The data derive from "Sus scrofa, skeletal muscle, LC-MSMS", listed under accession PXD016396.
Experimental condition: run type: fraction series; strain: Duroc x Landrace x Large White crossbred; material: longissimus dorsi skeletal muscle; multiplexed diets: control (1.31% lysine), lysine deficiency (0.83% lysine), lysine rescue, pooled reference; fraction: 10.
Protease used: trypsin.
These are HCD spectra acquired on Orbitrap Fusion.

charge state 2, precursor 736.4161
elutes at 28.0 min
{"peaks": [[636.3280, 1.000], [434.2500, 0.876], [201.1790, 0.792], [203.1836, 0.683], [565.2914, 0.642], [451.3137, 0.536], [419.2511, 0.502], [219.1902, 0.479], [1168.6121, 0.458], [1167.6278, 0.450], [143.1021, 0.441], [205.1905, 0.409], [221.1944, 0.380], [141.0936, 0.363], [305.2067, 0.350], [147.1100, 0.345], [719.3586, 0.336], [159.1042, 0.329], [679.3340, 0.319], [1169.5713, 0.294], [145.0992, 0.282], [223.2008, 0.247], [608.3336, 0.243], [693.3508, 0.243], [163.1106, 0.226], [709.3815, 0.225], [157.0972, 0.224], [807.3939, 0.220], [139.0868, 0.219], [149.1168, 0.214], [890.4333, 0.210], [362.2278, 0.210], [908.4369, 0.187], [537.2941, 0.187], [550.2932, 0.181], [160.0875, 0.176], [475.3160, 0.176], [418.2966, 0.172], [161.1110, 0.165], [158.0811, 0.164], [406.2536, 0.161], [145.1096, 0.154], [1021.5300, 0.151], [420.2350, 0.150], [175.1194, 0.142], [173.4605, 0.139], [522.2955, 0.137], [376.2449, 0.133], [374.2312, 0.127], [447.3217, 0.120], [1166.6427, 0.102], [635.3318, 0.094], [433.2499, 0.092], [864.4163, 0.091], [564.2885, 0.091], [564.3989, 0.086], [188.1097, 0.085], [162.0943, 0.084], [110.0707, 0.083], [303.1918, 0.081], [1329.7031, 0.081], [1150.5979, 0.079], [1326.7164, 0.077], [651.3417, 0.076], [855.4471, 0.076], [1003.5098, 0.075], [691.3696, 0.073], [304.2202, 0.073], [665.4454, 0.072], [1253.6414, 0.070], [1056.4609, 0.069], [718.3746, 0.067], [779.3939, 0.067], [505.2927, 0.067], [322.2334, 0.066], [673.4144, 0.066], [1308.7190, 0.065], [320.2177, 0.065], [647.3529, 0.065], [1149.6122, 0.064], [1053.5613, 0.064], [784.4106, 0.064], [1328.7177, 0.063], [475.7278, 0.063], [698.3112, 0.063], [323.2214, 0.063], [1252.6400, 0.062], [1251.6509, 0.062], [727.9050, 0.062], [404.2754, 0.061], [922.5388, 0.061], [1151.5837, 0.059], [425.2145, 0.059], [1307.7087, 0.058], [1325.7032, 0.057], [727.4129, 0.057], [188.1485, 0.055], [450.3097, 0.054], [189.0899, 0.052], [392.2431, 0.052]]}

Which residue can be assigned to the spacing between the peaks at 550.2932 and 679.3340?
A gap of 129.0408 fits glutamate (E), residue mass 129.0426.

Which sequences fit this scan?
  (+304.21)-NMEQTIK(+304.21) | 99%

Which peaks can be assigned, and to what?
451.3137 y1, 564.3989 y2, 665.4454 y3, 922.5388 y5, 419.2511 b1, 550.2932 b2, 679.3340 b3, 807.3939 b4, 908.4369 b5, 1021.5300 b6, 890.4333 b5-H2O, 1003.5098 b6-H2O, 522.2955 a2, 651.3417 a3, 779.3939 a4, 727.4129 p-H2O²⁺, 727.9050 p-NH3²⁺

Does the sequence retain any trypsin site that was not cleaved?
None.

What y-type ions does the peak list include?
y1, y2, y3 and y5.